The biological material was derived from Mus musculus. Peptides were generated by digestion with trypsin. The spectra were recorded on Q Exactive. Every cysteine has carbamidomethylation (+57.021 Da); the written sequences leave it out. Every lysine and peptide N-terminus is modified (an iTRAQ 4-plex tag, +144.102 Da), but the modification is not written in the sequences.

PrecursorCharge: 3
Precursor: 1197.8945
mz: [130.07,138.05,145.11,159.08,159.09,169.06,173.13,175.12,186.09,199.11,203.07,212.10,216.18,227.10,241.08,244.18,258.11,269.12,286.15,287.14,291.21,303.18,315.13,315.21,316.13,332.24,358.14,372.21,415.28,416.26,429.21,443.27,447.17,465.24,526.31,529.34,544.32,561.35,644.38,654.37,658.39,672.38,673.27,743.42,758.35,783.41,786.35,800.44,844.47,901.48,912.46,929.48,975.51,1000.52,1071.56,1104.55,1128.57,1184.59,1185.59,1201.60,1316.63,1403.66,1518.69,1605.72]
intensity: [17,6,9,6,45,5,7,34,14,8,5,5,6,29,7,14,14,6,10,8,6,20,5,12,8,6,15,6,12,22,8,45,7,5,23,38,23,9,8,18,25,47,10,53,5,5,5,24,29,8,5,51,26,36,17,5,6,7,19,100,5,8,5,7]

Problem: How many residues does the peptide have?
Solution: 32 residues long.

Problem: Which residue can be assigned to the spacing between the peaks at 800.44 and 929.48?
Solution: The spacing of 129.04 matches glutamate (E), whose residue mass is 129.04.

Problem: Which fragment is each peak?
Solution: 175.12 = y(1), 303.18 = y(2), 416.26 = y(3), 529.34 = y(4), 658.39 = y(5), 844.47 = y(6), 975.51 = y(7), 1104.55 = y(8), 1201.60 = y(9), 1316.63 = y(10), 1403.66 = y(11), 1518.69 = y(12), 1605.72 = y(13), 244.18 = b(1), 315.21 = b(2), 443.27 = b(3), 544.32 = b(4), 672.38 = b(5), 743.42 = b(6), 800.44 = b(7), 929.48 = b(8), 1000.52 = b(9), 1071.56 = b(10), 1128.57 = b(11), 1185.59 = b(12), 286.15 = y(2)-NH3, 526.31 = b(4)-H2O, 654.37 = b(5)-H2O, 783.41 = b(7)-NH3, 912.46 = b(8)-NH3, 216.18 = a(1), 415.28 = a(3), 644.38 = a(5), 901.48 = a(8), 159.08 = int. TG, 186.09 = int. GQ, 199.11 = int. PE-CO, 203.07 = int. SD, 227.10 = int. PE, 258.11 = int. QE, 269.12 = int. TGQ-H2O, 287.14 = int. TGQ, 315.13 = int. GQE, 316.13 = int. WE, 358.14 = int. PEM, 429.21 = int. WEL, 447.17 = int. EMW, 673.27 = int. PEMWE, 786.35 = int. PEMWEL, 159.09 = imm. W, 145.11 = intact tag

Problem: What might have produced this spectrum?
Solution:
  VAQTQAGEAAGGWTGQESLSDSDPEMWELLQR | 99%

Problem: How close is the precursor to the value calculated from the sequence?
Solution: The theoretical value, m/z 1197.8975, yields a relative error of -2.5 ppm.

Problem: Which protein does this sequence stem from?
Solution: Serine hydroxymethyltransferase, mitochondrial (Shmt2, Q9CZN7), residues 31 to 62.

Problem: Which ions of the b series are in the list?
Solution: b1, b2, b3, b4, b5, b6, b7, b8, b9, b10, b11 and b12.